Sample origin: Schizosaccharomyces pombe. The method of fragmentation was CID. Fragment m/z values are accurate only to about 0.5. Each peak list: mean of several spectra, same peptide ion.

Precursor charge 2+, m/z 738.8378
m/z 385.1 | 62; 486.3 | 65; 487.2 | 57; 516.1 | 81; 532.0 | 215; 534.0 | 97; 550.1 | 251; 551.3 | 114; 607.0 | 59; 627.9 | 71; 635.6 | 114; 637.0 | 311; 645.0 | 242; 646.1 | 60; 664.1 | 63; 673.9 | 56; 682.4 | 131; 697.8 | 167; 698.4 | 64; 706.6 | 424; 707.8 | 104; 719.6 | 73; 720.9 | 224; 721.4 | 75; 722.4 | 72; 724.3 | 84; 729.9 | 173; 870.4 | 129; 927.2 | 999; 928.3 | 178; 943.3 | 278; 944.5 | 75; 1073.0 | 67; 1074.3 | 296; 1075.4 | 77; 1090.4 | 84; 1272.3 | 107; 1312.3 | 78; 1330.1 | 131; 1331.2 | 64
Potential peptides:
  M[Oxidation]GPTFGGMMFSGIK (high, 99%)
Chemical formula: C65H101N15O18S3; Monoisotopic mass: 1475.6611 Da; Explained intensity: 51%; Protein match: Thiamine thiazole synthase (thi2, P40998); Order not fixed by the main ion series: M1-G2, P3-T4, M9-K14
Explained peaks: 682.4 [y6], 870.4 [y8 +GM], 927.2 [y9 +G], 1074.3 [y10 +F], 1272.3 [y12 +PT], 637.0 [y12++], 550.1 [b5], 607.0 [b6 +G], 664.1 [b7 +G], 627.9 [y12-H2O++], 385.1 [b4-H2O], 532.0 [b5-H2O], 729.9 [prec-H2O++], 928.3 [y9 13C], 1075.4 [y10 13C]